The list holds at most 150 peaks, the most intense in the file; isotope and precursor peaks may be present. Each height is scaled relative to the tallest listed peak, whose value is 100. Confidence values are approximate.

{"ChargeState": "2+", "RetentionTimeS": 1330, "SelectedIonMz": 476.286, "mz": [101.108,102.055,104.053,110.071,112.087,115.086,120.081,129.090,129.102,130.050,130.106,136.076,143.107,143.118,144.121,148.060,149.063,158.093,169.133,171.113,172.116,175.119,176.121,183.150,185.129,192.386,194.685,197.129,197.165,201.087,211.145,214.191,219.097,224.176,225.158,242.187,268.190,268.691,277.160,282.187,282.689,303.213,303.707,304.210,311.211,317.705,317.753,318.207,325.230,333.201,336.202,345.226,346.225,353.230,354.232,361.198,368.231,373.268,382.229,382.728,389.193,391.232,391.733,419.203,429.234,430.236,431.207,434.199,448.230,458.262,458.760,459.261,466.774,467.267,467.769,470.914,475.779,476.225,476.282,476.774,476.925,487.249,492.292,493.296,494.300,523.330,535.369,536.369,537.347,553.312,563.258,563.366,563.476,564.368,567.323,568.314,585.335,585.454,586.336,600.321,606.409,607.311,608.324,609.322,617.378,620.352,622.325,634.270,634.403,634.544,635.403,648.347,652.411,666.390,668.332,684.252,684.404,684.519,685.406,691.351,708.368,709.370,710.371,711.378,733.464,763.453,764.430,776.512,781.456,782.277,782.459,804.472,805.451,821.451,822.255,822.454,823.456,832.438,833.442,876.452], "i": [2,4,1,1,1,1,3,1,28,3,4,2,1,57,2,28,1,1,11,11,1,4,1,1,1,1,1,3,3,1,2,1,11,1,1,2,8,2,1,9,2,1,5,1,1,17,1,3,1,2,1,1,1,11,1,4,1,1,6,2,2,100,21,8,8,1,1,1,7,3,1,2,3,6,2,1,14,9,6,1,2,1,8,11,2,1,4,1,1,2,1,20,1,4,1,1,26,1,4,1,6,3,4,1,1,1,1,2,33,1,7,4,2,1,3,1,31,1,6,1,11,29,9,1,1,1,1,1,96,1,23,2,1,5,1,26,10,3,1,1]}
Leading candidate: GIPVRPLAE, 99%
Calculated monoisotopic mass: 950.5549 Da
Bond coverage: 6 of 8
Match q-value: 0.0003
Protein's organism: Akkermansia muciniphila
Stretches of unproven order: G1-I2, P6-L7
Assigned peaks: 102.06: immonium E | 112.09: immonium R-NH3 | 130.05: y1-H2O | 143.12: a2 | 144.12: a2 iso1 | 148.06: y1 | 149.06: y1 iso1 | 169.13: PV-CO internal | 171.11: b2 | 172.12: b2 iso1 | 183.15: IP-CO internal | 185.13: LA internal | 197.13: PV internal | 201.09: y2-H2O | 211.15: IP internal | 219.10: y2 | 353.23: PVR internal | 354.23: PVR internal iso1 | 382.23: y7-H2O 2+ | 382.73: y7-H2O 2+ iso1 | 391.23: y7 2+ | 391.73: y7 2+ iso1 | 429.23: y4 | 430.24: y4 iso1 | 476.28: precursor 2+ | 523.33: b5 | 563.37: PVRPL internal | 564.37: PVRPL internal iso1 | 567.32: y5-H2O | 568.31: y5-NH3 | 585.34: y5 | 586.34: y5 iso1 | 634.40: PVRPLA internal | 635.40: PVRPLA internal iso1 | 666.39: y6-H2O | 684.40: y6 | 685.41: y6 iso1 | 763.45: y7-H2O | 764.43: y7-NH3 | 781.46: y7 | 782.46: y7 iso1
Probably mixed in: KLTDFGIR, charge 2, m/z 475.28; its peaks: 175.12: y1 | 242.19: b2 | 345.23: y3 | 458.26: b4 | 492.29: y4 | 708.37: y6 | 821.45: y7

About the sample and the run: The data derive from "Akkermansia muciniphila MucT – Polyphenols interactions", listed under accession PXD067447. The sample comes from Akkermansia muciniphila ATCC BAA-835. Sample conditions: strain: MucT (ATCC BAA-835); material: cells; medium: basal medium; treatment: vehicle control; time: 12 h. For digestion, trypsin was used. Instrument: Orbitrap Exploris 480, HCD.